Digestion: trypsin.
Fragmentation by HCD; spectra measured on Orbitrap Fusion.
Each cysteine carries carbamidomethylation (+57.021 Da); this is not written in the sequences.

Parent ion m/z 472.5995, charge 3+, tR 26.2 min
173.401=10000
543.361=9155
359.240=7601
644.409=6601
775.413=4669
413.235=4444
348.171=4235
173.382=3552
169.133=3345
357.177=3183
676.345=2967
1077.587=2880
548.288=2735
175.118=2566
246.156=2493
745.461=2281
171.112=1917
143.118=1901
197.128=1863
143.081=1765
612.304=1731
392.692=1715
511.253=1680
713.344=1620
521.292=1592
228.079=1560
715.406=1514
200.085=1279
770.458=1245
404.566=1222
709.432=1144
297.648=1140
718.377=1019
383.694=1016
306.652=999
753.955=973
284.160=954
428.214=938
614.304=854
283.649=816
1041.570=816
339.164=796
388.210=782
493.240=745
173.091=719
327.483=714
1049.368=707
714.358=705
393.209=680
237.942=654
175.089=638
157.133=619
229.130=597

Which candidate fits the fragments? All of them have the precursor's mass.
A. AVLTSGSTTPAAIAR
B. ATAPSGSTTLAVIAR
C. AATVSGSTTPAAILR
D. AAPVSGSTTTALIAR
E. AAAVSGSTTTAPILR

Choice D, AAPVSGSTTTALIAR.

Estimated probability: 99%
Identified fragments: b2 (143.081) | y1 (175.118) | y2-NH3 (229.130) | y2 (246.156) | internal PVS (284.160) | y3 (359.240) | internal PVSGS (428.214) | y5 (543.361) | y6 (644.409) | y7 (745.461) | y11 (1077.587)